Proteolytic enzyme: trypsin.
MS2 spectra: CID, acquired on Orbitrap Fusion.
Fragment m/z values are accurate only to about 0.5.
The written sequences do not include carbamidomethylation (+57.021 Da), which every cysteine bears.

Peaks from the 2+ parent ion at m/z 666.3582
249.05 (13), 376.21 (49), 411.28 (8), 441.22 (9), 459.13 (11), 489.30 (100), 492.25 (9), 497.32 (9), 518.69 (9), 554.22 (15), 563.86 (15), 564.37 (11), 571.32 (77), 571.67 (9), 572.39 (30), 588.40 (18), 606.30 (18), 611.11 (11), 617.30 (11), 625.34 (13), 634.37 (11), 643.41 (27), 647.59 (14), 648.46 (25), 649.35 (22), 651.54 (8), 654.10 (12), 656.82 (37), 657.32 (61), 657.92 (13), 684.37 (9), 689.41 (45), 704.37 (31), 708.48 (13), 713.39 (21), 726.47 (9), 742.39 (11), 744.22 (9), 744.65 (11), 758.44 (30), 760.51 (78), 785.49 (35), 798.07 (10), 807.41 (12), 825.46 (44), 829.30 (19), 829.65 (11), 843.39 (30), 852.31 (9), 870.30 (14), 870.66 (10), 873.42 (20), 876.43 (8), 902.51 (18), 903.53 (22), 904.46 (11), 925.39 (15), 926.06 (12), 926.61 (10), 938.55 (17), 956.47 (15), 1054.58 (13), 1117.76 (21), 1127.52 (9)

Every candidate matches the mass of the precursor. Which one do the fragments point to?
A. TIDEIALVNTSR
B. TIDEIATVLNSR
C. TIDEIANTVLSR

It's B: TIDEIATVLNSR. Matched b and y ion counts: 7 for A, 13 for B and 7 for C.

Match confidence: almost certain, 99%
Peak annotations: y4 = 489.30, y7 = 760.51, y5-NH3 = 571.32, precursor-H2O^2 = 657.32, y3 = 376.21, y6 = 689.41, b8-H2O = 825.46, b8 = 843.39, b6 = 643.41, y10 = 1117.76, y8 = 873.42, y5 = 588.40, b9-H2O = 938.55, b5-H2O = 554.22, b9 = 956.47, b6-H2O = 625.34, b4 = 459.13, b4-H2O = 441.22, b7-H2O = 726.47